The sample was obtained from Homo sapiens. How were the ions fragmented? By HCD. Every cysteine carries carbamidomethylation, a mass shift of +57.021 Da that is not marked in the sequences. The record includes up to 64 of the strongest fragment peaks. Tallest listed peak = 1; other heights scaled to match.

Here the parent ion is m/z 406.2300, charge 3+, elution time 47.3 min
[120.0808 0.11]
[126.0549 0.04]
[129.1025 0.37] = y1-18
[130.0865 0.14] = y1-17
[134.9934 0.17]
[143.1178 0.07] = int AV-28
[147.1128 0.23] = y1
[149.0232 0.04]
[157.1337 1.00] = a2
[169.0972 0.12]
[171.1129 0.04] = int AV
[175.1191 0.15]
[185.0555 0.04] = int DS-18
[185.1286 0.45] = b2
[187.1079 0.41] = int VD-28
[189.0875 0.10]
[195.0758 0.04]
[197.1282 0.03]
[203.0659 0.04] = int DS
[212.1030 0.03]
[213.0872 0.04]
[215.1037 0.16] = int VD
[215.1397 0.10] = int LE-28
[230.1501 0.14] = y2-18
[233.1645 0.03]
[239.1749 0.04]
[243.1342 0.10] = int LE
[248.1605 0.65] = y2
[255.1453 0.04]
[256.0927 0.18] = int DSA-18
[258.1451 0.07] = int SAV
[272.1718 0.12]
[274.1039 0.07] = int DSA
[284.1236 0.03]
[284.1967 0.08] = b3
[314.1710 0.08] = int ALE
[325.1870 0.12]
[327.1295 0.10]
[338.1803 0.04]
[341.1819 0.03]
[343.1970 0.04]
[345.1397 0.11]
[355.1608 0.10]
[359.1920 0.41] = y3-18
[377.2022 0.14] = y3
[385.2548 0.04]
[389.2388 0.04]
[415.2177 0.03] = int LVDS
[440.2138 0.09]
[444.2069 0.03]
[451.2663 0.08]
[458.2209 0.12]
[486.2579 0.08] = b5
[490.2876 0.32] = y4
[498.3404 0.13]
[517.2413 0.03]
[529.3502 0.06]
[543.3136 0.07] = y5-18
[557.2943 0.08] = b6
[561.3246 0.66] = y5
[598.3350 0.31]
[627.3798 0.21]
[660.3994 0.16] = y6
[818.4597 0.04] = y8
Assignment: ALVDSAVALETK [almost certain, 99%]
Mods: none
Elemental formula: C53H93N13O19
Calculated monoisotopic mass: 1215.6711 Da
Precursor mass error: -2.4 ppm
Explained intensity: 69%
Protein match: HAUS augmin-like complex subunit 1 (HAUS1, Q96CS2)
Species: Homo sapiens
Measured neutral mass: 1215.668 Da
Stretches of unproven order: A1-L2